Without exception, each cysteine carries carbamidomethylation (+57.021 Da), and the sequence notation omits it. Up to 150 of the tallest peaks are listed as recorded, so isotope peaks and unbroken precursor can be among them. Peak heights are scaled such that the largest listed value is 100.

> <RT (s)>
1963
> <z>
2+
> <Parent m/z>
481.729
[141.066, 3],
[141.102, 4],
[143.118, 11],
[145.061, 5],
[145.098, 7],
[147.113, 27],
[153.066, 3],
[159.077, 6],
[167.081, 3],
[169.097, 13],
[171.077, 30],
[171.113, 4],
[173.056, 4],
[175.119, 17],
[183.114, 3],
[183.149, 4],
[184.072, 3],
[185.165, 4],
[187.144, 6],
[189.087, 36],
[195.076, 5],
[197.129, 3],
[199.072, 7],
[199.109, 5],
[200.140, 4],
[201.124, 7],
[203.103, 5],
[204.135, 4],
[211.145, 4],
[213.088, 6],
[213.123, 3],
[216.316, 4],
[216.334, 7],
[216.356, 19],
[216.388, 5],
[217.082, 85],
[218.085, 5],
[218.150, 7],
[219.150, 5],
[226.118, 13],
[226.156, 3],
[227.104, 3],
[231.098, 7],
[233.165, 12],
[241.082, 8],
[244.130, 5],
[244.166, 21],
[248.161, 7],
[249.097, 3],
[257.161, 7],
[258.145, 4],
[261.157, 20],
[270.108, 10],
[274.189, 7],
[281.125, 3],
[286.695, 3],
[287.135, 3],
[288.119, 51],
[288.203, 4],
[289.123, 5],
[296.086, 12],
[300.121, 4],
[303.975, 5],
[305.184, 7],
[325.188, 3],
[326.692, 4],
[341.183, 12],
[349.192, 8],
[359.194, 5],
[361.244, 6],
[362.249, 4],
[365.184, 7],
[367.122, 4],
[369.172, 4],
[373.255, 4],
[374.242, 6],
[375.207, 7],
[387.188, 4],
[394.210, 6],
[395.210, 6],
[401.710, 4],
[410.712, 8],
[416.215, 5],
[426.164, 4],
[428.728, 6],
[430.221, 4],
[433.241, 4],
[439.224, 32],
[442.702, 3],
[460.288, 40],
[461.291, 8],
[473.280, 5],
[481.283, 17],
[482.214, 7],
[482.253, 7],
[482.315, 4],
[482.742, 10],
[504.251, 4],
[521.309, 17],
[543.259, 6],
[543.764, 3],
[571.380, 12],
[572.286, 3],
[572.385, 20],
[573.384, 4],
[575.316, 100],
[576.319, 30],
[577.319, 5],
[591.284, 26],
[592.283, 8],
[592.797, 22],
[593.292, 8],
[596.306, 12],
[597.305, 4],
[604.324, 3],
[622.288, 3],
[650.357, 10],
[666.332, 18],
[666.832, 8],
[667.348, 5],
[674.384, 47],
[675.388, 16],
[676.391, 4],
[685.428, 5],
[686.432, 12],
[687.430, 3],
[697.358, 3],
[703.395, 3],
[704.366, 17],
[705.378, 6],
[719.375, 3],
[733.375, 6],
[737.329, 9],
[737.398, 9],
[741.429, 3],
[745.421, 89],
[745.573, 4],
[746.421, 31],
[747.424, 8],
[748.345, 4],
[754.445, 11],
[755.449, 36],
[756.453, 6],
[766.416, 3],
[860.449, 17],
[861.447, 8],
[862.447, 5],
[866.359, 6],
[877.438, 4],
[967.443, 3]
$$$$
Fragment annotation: y1 147.113, y2-H2O 226.156, a2 231.098, b2-H2O 241.082, y2 244.166, y3 375.207, y4 504.251, y5 591.284, y5 isotope 592.283, y6 704.366
Best hit: EELSEMPK
Estimated probability: 0.90
Lower-ranked matches: -
Chemical formula: C40H67N9O16S | Protein: Cordon-bleu WH2 repeat protein like 1 (COBLL1, A0A3Q1NNE9) | Residues: 502-509
Probable co-eluting peptide: TDAVDSVVR (2+, m/z 481.25): y1 175.119, b2 217.082, y2 274.189, b3 288.119, y3 373.255, b4 387.188, y4 460.288, y5 575.316, y6 674.384, y7 745.421, y8 860.449

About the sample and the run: Sample origin: Bos taurus. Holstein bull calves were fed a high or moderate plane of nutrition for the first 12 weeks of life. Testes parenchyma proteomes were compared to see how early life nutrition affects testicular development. Sample details: material: testes parenchyma. Digestion was done with trypsin. Instrument = Q Exactive; fragmentation = HCD.